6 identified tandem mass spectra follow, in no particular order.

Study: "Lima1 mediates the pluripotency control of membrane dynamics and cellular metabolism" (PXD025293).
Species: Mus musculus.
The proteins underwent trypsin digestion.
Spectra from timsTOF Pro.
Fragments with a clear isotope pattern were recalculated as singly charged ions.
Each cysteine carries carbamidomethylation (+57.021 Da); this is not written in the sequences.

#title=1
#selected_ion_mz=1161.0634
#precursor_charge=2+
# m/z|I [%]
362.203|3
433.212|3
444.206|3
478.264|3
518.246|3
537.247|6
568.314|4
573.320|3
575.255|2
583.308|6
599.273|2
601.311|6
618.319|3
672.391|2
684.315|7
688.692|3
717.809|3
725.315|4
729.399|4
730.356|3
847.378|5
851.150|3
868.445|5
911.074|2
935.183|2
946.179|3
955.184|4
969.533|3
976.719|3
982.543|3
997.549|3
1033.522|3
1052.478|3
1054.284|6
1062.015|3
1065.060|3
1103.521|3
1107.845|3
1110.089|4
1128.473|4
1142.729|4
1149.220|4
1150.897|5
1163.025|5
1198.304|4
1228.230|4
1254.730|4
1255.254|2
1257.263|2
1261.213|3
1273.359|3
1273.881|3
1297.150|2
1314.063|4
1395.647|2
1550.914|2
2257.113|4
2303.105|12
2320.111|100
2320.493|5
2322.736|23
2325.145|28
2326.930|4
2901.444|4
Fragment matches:
y4: 537.247
y5 +F: 684.315
y6 +Y: 847.378
b7: 730.356
b6-18: 583.308
b9-18: 868.445
Proposed peptide: ESGITIEGVNTPYLYFGM(+15.99)WK (strong, 90%)
Monoisotopic mass: 2320.1086 Da; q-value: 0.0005; Source protein: Lysine-specific demethylase 4A (Kdm4a, Q8BW72); Residues the ladder does not order: E1-E7, G8-L14, G17-K20

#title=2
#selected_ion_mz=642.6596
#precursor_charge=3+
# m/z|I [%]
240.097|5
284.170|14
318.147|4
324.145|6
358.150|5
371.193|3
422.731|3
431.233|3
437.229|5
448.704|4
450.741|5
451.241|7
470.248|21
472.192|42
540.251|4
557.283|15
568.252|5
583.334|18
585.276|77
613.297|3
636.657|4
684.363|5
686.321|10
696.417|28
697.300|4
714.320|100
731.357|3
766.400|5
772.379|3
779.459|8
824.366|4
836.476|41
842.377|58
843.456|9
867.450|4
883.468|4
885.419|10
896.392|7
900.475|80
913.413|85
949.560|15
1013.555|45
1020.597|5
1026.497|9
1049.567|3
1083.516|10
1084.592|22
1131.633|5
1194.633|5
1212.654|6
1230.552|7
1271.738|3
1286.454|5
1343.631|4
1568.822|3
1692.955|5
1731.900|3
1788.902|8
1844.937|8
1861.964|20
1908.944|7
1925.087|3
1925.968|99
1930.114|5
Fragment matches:
y2 +HK: 284.170
y3 +W: 470.248
y4 +L: 583.334
y5 +L: 696.417
y6 +M(+15.99): 843.456
y7 +G: 900.475
y7^2: 450.741
y8 +L: 1013.555
y9 +A: 1084.592
y10 +Q: 1212.654
y13 +NIE: 1568.822
y15 +GY: 1788.902
b3 +HGY: 358.150
b4 +N: 472.192
b5 +I: 585.276
b6 +E: 714.320
b7 +Q: 842.377
b8 +A: 913.413
b9 +L: 1026.497
b10 +G: 1083.516
b11 +M(+15.99): 1230.552
b12 +L: 1343.631
y6-64: 779.459
y7-64: 836.476
y8-64: 949.560
y9-64: 1020.597
b5-17: 568.252
b7-18: 824.366
b8-17: 896.392
a5: 557.283
a6: 686.321
a8: 885.419
prec-18^3: 636.657
prec: 1925.968
int LGM(+15.99): 318.147
int WH: 324.145
int IEQ: 371.193
int LGM(+15.99)L: 431.233
int LWH: 437.229
Proposed peptide: HGYNIEQALGM(+15.99)LLWHK (very strong, 99%)
Monoisotopic mass: 1924.9618 Da; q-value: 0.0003; Source protein: REST corepressor 2 (Rcor2, Q8C796); Residues the ladder does not order: G2-Y3, H15-K16

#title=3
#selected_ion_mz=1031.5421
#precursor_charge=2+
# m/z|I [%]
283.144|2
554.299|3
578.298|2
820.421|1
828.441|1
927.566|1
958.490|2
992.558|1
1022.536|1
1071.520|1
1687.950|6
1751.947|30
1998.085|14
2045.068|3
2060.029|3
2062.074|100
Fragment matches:
y4: 554.299
y15: 1751.947
b5: 578.298
b7 +LE: 820.421
b9 +HN: 1071.520
b16^2: 958.490
y8-64: 927.566
y15-64: 1687.950
a2: 283.144
prec-18^2: 1022.536
prec: 2062.074
Proposed peptide: FYPGLLEHNPNLLFM(+15.99)LK (strong, 90%)
Monoisotopic mass: 2061.0758 Da; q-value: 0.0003; Source protein: Ran-binding protein 10 (Ranbp10, Q6VN19); Residues the ladder does not order: F1-Y2, P3-L5, L6-E7, H8-N9, P10-L13, F14-L16

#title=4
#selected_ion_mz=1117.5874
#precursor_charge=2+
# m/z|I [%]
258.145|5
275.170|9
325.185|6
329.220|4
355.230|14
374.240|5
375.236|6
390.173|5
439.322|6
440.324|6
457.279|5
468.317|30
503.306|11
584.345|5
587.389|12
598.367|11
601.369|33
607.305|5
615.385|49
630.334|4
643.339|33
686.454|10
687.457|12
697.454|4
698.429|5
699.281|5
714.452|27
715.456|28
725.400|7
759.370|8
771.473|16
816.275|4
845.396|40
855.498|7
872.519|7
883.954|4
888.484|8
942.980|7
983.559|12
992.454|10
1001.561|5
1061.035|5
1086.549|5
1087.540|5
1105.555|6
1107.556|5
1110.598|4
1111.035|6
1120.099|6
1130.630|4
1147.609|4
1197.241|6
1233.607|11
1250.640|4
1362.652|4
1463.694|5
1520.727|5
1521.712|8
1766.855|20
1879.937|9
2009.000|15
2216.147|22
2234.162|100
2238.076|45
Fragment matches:
y2 +QK: 275.170
y3 +V: 374.240
y6 +GPD: 643.339
y8 +SD: 845.396
y10 +LF: 1105.555
y11 +Q: 1233.607
y12 +E: 1362.652
y13 +T: 1463.694
y14 +G: 1520.727
y16 +FV: 1766.855
y17 +L: 1879.937
y19^2 +LQ: 1061.035
b3 +LLQ: 355.230
b4 +L: 468.317
b5 +F: 615.385
b6 +V: 714.452
b7 +G: 771.473
b8 +T: 872.519
b9 +E: 1001.561
y2-17: 258.145
y10-18: 1087.540
b8-17: 855.498
b9-18: 983.559
a4: 440.324
a5: 587.389
a6: 686.454
prec: 2234.162
Proposed peptide: LLQLFVGTEQLFSDGPDVQK (very strong, 99%)
Monoisotopic mass: 2233.1630 Da; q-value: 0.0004; Source protein: Spatacsin (Spg11, Q3UHA3); Residues the ladder does not order: L2-Q3, L11-F12, S13-D14, G15-D17, Q19-K20

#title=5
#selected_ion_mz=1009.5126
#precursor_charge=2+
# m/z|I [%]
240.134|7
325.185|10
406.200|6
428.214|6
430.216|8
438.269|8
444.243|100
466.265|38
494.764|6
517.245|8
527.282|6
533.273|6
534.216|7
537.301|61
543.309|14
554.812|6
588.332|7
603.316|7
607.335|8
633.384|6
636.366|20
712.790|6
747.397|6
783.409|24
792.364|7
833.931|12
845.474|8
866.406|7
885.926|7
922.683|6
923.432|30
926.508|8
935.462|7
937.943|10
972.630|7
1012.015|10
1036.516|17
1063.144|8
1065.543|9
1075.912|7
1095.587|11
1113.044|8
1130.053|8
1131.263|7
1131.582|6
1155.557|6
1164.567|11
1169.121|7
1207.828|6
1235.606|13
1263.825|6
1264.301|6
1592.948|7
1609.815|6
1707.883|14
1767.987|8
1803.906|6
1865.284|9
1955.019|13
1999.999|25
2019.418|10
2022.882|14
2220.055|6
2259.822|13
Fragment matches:
y4: 444.243
y5 +V: 543.309
y7 +CY: 866.406
y8 +G: 923.432
y9 +L: 1036.516
y10 +Q: 1164.567
y11 +A: 1235.606
b5: 466.265
b6 +A: 537.301
b7 +V: 636.366
b8 +M(+15.99): 783.409
b11 +AQL: 1095.587
a5: 438.269
Proposed peptide: (-17.03)-QAGLLAVM(+15.99)AQLGCYVPAEK (very strong, 99%)
Monoisotopic mass: 2017.0013 Da; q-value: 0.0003; Source protein: DNA mismatch repair protein Msh6 (Msh6, P54276); Residues the ladder does not order: Q1-L5, C13-Y14, P16-K19

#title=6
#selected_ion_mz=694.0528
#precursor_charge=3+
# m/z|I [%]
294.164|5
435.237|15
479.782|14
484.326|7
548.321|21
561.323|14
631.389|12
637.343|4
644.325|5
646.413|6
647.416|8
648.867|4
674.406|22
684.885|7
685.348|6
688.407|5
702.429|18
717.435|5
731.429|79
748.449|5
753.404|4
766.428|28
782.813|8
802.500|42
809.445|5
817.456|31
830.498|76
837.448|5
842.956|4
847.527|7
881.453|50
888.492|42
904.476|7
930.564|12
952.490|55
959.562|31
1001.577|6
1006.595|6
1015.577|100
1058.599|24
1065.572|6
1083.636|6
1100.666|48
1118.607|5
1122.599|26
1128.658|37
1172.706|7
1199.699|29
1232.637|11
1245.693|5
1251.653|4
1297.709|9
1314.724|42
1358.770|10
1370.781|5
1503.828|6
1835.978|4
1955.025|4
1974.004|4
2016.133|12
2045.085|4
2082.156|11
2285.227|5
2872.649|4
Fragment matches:
y3 +LM(+15.99)R: 435.237
y4 +I: 548.321
y6 +AF: 766.428
y7 +D: 881.453
y8 +A: 952.490
y9 +L: 1065.572
y10 +G: 1122.599
b2 +HR: 294.164
b5 +PIG: 561.323
b6 +I: 674.406
b7 +G: 731.429
b8 +V: 830.498
b9^2 +Q: 479.782
b10 +G: 1015.577
b11 +L: 1128.658
b12 +A: 1199.699
b13 +D: 1314.724
y4-64: 484.326
y5-64: 631.389
y6-64: 702.429
y7-64: 817.456
y8-64: 888.492
y9-64: 1001.577
y10-64: 1058.599
y11-18: 1232.637
b13-17: 1297.709
a6: 646.413
a8: 802.500
a11: 1100.666
Proposed peptide: HRPIGIGVQGLADAFILM(+15.99)R (very strong, 99%)
Monoisotopic mass: 2079.1411 Da; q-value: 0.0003; Source protein: Ribonucleoside-diphosphate reductase large subunit (Rrm1, P07742); Residues the ladder does not order: H1-R2, P3-G5, A14-F15, L17-R19